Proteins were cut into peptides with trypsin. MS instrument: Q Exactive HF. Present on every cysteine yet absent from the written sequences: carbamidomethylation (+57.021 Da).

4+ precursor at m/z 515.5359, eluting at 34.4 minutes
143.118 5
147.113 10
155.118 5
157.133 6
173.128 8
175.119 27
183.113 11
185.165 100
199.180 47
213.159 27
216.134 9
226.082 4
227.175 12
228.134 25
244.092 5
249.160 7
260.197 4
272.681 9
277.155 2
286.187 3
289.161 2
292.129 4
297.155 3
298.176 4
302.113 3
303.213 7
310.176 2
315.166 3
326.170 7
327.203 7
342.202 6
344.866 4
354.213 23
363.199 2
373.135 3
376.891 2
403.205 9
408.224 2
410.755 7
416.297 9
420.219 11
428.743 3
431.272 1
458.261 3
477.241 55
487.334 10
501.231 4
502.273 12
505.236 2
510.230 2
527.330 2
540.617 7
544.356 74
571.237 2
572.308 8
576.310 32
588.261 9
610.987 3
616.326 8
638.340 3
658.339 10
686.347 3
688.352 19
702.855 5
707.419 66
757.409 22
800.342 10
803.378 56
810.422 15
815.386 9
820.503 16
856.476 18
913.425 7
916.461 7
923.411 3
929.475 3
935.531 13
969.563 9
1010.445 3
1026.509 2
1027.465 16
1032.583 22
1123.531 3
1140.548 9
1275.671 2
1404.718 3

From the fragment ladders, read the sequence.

With m/z 515.5359 and charge 4+, the precursor has a neutral mass of 2058.114 Da.

With water plus a proton (19.018) as the starting point, the y ladder from the C-terminus reads:
y1 175.119: +156.101 = R
y2 303.213: +128.094 = K
y3 416.297: +113.084 = L/I
y4 487.334: +71.037 = A
y5 544.356: +57.022 = G
y6 707.419: +163.063 = Y
y7 820.503: +113.084 = L/I
y8 935.531: +115.028 = D
y9 1032.583: +97.052 = P
y11 1275.671: +243.088 = possibly D + Q, or E + N, or G + W
y12 1404.718: +129.047 = E
The last y ion falls 654.40 short of MH+, which corresponds to an unresolved gap

Take a proton (1.007) as the start and read the b series from the N-terminus:
b2 213.159: +212.152 = possibly L/I + V
b3 327.203: +114.044 = N

Across the two ladders, b 327.203 to the complement of y 1404.718: 328.21 = an unresolved gap

The steps fix [212.152 Da]N[328.21 Da]E[243.088 Da]PDLYGALKR, where a mass stands for residues that they leave open. Each L may be isoleucine.

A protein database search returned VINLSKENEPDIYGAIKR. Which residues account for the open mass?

Gap 212.152 -> VI (212.152)
Gap 328.21 -> LSK (328.211)
Gap 243.088 -> NE (243.086)
The whole peptide comes to 2058.111 Da, against 2058.114 measured.

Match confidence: 99%
Explained peaks: 185.165 -> a2, 544.356 -> y5, 707.419 -> y6, 175.119 -> y1, 213.159 -> b2, 228.134 -> int(IN), 354.213 -> y6++, 1032.583 -> y9, 820.503 -> y7, 810.422 -> y14++, 935.531 -> y8, 487.334 -> y4, 216.134 -> int(SK), 272.681 -> y5++, 416.297 -> y3, 616.326 -> y16+++, 572.308 -> y10-H2O++, 303.213 -> y2, 410.755 -> y7++, 540.617 -> y14+++, 327.203 -> b3, 326.170 -> int(PDI), 249.160 -> int(IY-CO), 244.092 -> int(EN), 702.855 -> y12++, 226.082 -> int(EN-H2O), 344.866 -> y9+++, 292.129 -> int(YGA), 501.231 -> int(KENE), 1404.718 -> y12, 286.187 -> y2-NH3, 638.340 -> y11++, 315.166 -> int(NLS), 458.261 -> int(LSKE), 373.135 -> int(ENE), 297.155 -> int(NLS-H2O), 527.330 -> y5-NH3, 1275.671 -> y11, 310.176 -> b3-NH3, 277.155 -> int(IY)